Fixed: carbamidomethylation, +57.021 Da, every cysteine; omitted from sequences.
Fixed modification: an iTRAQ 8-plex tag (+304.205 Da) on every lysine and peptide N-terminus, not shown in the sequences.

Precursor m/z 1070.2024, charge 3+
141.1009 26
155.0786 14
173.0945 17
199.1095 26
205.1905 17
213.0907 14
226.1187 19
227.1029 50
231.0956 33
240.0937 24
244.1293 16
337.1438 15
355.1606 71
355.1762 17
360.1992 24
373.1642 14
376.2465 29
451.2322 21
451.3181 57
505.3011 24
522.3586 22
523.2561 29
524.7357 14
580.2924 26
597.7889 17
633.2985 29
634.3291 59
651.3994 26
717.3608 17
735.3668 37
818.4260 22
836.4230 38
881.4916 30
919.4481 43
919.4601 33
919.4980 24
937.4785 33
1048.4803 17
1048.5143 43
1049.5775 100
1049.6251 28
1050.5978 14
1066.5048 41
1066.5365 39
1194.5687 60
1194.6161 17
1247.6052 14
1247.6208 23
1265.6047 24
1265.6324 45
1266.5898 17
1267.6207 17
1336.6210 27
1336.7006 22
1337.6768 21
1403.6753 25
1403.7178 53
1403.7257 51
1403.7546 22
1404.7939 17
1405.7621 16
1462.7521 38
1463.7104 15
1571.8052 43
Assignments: y_1 = 451.3181 | y_2 = 522.3586 | y_3 = 651.3994 | y_5 = 881.4916 | y_7 = 1049.5775 | y_10 = 1403.7257 | y_12 = 1571.8052 | b_1 = 376.2465 | b_2 = 505.3011 | b_3 = 634.3291 | b_5 = 836.4230 | b_6 = 937.4785 | b_7 = 1066.5048 | b_8 = 1194.5687 | b_9 = 1265.6047 | b_4-H2O = 717.3608 | b_5-H2O = 818.4260 | b_6-H2O = 919.4601 | b_7-H2O = 1048.5143 | b_9-H2O = 1247.6052 | internal QP = 226.1187 | internal PE = 227.1029 | internal ET = 231.0956 | internal AAT = 244.1293 | internal PEQ = 355.1606
Sequences that fit:
* AEETTTEQAATEAPAPEQPATEEAK (0.99)
Modified residues: only the fixed ones; Monoisotopic mass: 3207.5880 Da; Matched intensity: 51%; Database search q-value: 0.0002; Measured neutral mass: 3207.585 Da; Stretches of unproven order: A10-A13, P14-A15, P16-Q18, P19-A20, T21-E22

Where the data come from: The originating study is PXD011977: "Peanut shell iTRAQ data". Sample species: Arachis hypogaea. Conditions of this sample: run type: fraction series; material: shell; extract: high-pH reversed-phase peptide fraction; itraq channels: mixed treatment conditions. Enzymatic digestion was performed using trypsin. Instrument | TripleTOF 5600.